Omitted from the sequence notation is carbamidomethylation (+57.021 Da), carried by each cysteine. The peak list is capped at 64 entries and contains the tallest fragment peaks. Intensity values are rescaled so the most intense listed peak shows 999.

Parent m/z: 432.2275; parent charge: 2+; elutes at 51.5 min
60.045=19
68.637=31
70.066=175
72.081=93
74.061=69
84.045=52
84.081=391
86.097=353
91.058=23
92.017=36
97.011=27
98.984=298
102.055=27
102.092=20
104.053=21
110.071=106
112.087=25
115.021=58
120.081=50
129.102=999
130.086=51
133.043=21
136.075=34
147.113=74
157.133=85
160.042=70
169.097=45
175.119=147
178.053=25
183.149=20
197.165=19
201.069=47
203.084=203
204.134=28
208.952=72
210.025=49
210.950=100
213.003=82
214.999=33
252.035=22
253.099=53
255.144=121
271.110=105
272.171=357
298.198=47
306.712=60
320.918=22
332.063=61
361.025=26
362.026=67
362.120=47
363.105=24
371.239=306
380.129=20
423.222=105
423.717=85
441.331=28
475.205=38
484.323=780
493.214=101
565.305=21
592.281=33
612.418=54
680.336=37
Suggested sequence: M(+15.99)MTLVPR
Certainty: likely, 80%
Not ruled out: MM(+15.99)TLVPR (unlikely, 15%)
Source protein: Testis-specific basic protein Y 2 (BPY2, O14599)
Location: 1-7
Observed mass: 862.440 Da
Peaks accounted for for the first candidate: 70.066 -> imm. P, 72.081 -> imm. V, 74.061 -> imm. T, 86.097 -> imm. L/I, 104.053 -> imm. M, 112.087 -> imm. R-NH3, 175.119 -> y1, 255.144 -> y2-NH3, 272.171 -> y2, 362.120 -> b3-H2O, 371.239 -> y3, 380.129 -> b3, 423.222 -> parent-H2O 2+, 423.717 -> parent-NH3 2+, 475.205 -> b4-H2O, 484.323 -> y4, 493.214 -> b4, 592.281 -> b5

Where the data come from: Species in the dataset: Homo sapiens and Mus musculus. The proteins had been digested by trypsin. MS instrument: Q Exactive.